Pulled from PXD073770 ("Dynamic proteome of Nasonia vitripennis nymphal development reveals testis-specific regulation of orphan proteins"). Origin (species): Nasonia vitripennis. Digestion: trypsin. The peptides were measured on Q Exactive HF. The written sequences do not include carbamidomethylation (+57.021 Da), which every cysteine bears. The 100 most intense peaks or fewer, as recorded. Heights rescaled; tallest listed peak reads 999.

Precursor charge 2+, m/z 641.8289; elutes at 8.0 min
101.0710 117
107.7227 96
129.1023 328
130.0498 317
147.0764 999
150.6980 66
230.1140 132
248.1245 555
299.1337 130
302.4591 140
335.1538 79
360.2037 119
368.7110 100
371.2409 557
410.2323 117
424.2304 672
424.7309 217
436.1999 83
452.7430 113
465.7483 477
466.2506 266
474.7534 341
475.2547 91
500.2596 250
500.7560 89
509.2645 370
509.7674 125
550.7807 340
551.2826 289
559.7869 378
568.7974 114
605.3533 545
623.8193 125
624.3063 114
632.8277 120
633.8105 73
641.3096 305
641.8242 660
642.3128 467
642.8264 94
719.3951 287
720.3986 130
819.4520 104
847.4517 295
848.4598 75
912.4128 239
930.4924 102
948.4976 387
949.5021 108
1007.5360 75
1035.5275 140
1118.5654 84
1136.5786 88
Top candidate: TLRPHNQTSTQ - 99%
Formula: C52H87N19O19
Share of listed intensity explained: 74%
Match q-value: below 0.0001
Observed mass: 1281.643 Da
Residues the ladder does not order: T1-R3, P4-H5
Fragment matches:
mz,ion
147.0764,y1
424.2304,b7++
641.8242,precursor++
371.2409,b3
248.1245,y2
605.3533,b5
465.7483,b8-H2O++
948.4976,b8
559.7869,b10-H2O++
509.2645,b9-H2O++
474.7534,b8++
130.0498,y1-NH3
847.4517,b7
719.3951,b6
466.2506,b8-H2O++ M+1
912.4128,y8
424.7309,b7++ M+1
1035.5275,b9
230.1140,y2-H2O
720.3986,b6 M+1
509.7674,b9-H2O++ M+1
632.8277,precursor-H2O++
360.2037,b6++
101.0710,immonium Q
568.7974,b10++
949.5021,b8 M+1
819.4520,a7
930.4924,b8-H2O
475.2547,b8++ M+1
1136.5786,b10
1118.5654,b10-H2O
436.1999,y4
335.1538,y3
1007.5360,a9
848.4598,b7 M+1